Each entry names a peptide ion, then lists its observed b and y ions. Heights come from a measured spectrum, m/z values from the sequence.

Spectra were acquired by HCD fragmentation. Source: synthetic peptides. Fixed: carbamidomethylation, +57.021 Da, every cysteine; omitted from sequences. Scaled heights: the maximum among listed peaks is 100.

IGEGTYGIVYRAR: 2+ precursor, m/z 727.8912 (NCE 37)
171.113 41 <b2>
175.119 58 <y1>
246.156 23 <y2>
300.155 11 <b3>
357.177 4 <b4>
402.257 3 <y3>
417.751 14 <y7^2>
458.225 2 <b5>
499.283 18 <y8^2>
549.806 13 <y9^2>
565.320 15 <y4>
578.317 100 <y10^2>
642.838 25 <y11^2>
664.389 24 <y5>
671.349 75 <y12^2>
777.473 11 <y6>
834.494 43 <y7>
997.558 27 <y8>
1155.627 13 <y10>
1209.626 12 <b11>
1280.663 8 <b12>
1341.691 15 <y12>

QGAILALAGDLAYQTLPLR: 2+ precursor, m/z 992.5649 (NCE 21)
175.119 11 <y1>
257.124 13 <b3>
370.208 23 <b4>
385.256 100 <y3>
483.293 15 <b5>
498.340 23 <y4>
554.330 31 <b6>
599.388 14 <y5>
667.414 32 <b7>
727.446 27 <y6>
738.451 54 <b8>
795.472 9 <b9>
864.506 7 <y16^2>
890.509 33 <y7>
910.499 12 <b10>
961.547 28 <y8>
1023.583 12 <b11>
1074.631 11 <y9>
1094.620 15 <b12>
1189.658 12 <y10>
1246.679 75 <y11>
1257.684 10 <b13>
1317.716 61 <y12>
1430.800 24 <y13>
1501.837 23 <y14>
1599.874 21 <b16>
1614.921 11 <y15>

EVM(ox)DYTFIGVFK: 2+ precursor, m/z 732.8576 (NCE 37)
147.113 40 <y1>
229.118 16 <b2>
294.181 100 <y2>
376.154 4 <b3>
393.250 16 <y3>
450.271 87 <y4>
563.355 39 <y5>
710.424 34 <y6>
811.471 46 <y7>
974.535 17 <y8>
1089.562 16 <y9>
1236.597 2 <y10>

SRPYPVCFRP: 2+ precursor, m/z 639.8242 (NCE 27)
116.071 7 <y1>
244.140 42 <b2>
504.257 5 <b4>
518.258 15 <y8^2>
582.293 42 <b9^2>
596.308 4 <y9^2>
700.378 5 <b6>
775.392 19 <y6>
860.408 4 <b7>
1035.508 100 <y8>

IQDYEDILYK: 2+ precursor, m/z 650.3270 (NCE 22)
147.113 7 <y1>
242.150 92 <b2>
310.176 12 <y2>
357.177 19 <b3>
423.260 9 <y3>
472.242 1 <y7^2>
520.240 3 <b4>
529.756 1 <y8^2>
536.344 6 <y4>
593.785 37 <y9^2>
649.283 2 <b5>
651.371 8 <y5>
764.310 2 <b6>
780.414 10 <y6>
877.394 2 <b7>
943.477 15 <y7>
990.478 2 <b8>
1058.504 100 <y8>
1153.541 1 <b9>
1186.563 9 <y9>

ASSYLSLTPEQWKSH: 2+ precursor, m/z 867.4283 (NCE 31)
156.077 33 <y1>
159.076 7 <b2>
243.109 24 <y2>
246.108 10 <b3>
371.204 25 <y3>
409.172 17 <b4>
456.222 10 <y7^2>
506.746 3 <y8^2>
522.256 11 <b5>
557.283 19 <y4>
563.288 3 <y9^2>
606.804 3 <y10^2>
609.288 7 <b6>
663.346 6 <y11^2>
722.372 2 <b7>
788.394 6 <y13^2>
814.384 4 <y6>
823.420 4 <b8>
911.437 100 <y7>
1012.485 51 <y8>
1125.569 18 <y9>
1212.601 51 <y10>
1325.685 15 <y11>
1488.748 2 <y12>

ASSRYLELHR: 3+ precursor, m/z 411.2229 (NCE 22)
156.593 3 <y2^2>
159.076 10 <b2>
175.119 6 <y1>
201.608 1 <b4^2>
213.135 16 <y3^2>
277.656 3 <y4^2>
283.140 2 <b5^2>
312.178 18 <y2>
334.198 2 <y5^2>
339.682 4 <b6^2>
402.210 2 <b4>
404.203 7 <b7^2>
415.730 1 <y6^2>
425.262 27 <y3>
460.745 1 <b8^2>
493.780 2 <y7^2>
529.275 3 <b9^2>
537.296 78 <y8^2>
554.305 22 <y4>
565.273 6 <b5>
580.812 100 <y9^2>
667.389 1 <y5>
678.357 7 <b6>
807.400 12 <b7>
830.452 1 <y6>
920.484 1 <b8>

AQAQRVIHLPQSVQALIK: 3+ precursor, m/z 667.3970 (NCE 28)
147.113 16 <y1>
187.144 1 <y3^2>
200.103 6 <b2>
260.197 8 <y2>
384.230 2 <b7^2>
444.318 2 <y4>
452.759 99 <b8^2>
492.298 79 <y9^2>
509.301 69 <b9^2>
548.840 15 <y10^2>
572.377 2 <y5>
621.857 3 <b11^2>
654.368 5 <b6>
665.373 2 <b12^2>
671.445 3 <y6>
714.907 3 <b13^2>
758.477 16 <y7>
767.452 25 <b7>
778.936 13 <b14^2>
814.455 35 <b15^2>
870.997 21 <b16^2>
886.536 9 <y8>
901.044 11 <y16^2>
904.511 29 <b8>
927.539 7 <b17^2>
983.588 100 <y9>
1017.595 43 <b9>
1096.672 2 <y10>

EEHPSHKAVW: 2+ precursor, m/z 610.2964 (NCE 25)
205.097 23 <y1>
259.092 2 <b2>
304.166 19 <y2>
375.203 2 <y3>
396.151 42 <b3>
412.724 2 <y7^2>
423.199 7 <b7^2>
458.717 13 <b8^2>
481.254 43 <y8^2>
493.204 1 <b4>
503.298 5 <y4>
508.251 100 <b9^2>
545.775 7 <y9^2>
580.236 1 <b5>
640.357 3 <y5>
717.295 4 <b6>
727.389 4 <y6>
824.441 56 <y7>
845.390 9 <b7>
916.427 10 <b8>
961.500 2 <y8>
1015.496 14 <b9>

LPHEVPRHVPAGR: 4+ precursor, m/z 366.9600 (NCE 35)
175.119 24 <y1>
200.619 60 <y4^2>
211.144 6 <b2>
232.140 19 <y2>
303.178 62 <y3>
318.682 4 <y6^2>
330.198 3 <y9^3>
348.203 2 <b3>
396.733 2 <y7^2>
400.230 100 <y4>
415.238 9 <b7^2>
418.899 72 <y11^3>
445.259 23 <y8^2>
451.250 9 <y12^3>
483.767 7 <b8^2>
494.794 39 <y9^2>
499.299 6 <y5>
559.315 79 <y10^2>
576.314 4 <b5>
627.844 31 <y11^2>
636.358 10 <y6>
829.468 4 <b7>
966.527 1 <b8>

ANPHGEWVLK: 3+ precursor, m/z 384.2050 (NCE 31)
147.113 66 <y1>
180.136 1 <y3^2>
186.087 33 <b2>
260.197 49 <y2>
359.265 18 <y3>
420.199 1 <b4>
434.737 100 <y7^2>
483.264 26 <y8^2>
502.751 2 <b9^2>
545.345 11 <y4>
674.387 2 <y5>
731.409 56 <y6>
868.468 21 <y7>

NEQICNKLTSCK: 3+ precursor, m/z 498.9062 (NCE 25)
147.113 4 <y1>
244.093 27 <b2>
248.115 1 <y4^2>
304.657 1 <y5^2>
307.143 4 <y2>
368.705 3 <y6^2>
372.151 13 <b3>
394.175 12 <y3>
425.726 7 <y7^2>
444.206 3 <b7^2>
485.235 4 <b4>
495.223 34 <y4>
500.748 1 <b8^2>
505.742 54 <y8^2>
562.284 78 <y9^2>
608.307 17 <y5>
626.313 100 <y10^2>
645.266 1 <b5>
690.834 26 <y11^2>
736.402 2 <y6>
850.445 4 <y7>
887.404 1 <b7>
1010.476 5 <y8>

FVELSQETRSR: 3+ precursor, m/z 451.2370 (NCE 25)
175.119 1 <y1>
247.144 7 <b2>
260.154 1 <y4^2>
262.151 1 <y2>
324.675 1 <y5^2>
376.187 2 <b3>
388.704 1 <y6^2>
432.220 6 <y7^2>
488.762 14 <y8^2>
489.271 6 <b4>
519.300 1 <y4>
553.283 100 <y9^2>
602.818 16 <y10^2>
648.342 1 <y5>
863.433 1 <y7>